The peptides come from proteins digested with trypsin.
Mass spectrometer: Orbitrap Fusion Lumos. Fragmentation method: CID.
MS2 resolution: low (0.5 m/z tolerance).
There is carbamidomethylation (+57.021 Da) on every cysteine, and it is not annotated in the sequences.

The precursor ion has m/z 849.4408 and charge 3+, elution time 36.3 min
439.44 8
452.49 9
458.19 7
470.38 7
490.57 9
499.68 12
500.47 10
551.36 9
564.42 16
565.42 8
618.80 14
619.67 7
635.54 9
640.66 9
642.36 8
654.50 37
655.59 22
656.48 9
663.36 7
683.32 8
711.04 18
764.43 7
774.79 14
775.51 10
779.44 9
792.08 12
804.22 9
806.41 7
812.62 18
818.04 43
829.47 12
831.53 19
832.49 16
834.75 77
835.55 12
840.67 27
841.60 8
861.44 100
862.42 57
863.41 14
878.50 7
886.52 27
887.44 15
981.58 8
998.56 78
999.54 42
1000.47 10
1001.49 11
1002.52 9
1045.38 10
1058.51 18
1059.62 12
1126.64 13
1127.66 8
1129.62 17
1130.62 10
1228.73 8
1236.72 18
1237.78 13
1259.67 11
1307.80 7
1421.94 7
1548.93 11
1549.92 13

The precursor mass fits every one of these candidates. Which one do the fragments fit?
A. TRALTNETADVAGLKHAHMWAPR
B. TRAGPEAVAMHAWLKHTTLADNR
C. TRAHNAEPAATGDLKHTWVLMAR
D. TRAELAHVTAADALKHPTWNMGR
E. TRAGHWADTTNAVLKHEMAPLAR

D: TRAELAHVTAADALKHPTWNMGR. b and y ion matches: 2 for A, 3 for B, 6 for C, 22 for D and 1 for E.

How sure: almost certain, 99%
Annotated peaks:
663.36: y5
764.43: y6
861.44: y7
998.56: y8
1126.64: y9
1045.38: y19 2+
458.19: b4
642.36: b6
779.44: b7
878.50: b8
490.57: b9 2+
1236.72: b12
618.80: b12 2+
1307.80: b13
654.50: b13 2+
711.04: b14 2+
1548.93: b15
981.58: y8-NH3
499.68: y13 3+ or y8 2+
834.75: y15 2+ or b16-H2O 2+
862.42: y7 M+1
999.54: y8 M+1
1127.66: y9 M+1
1237.78: b12 M+1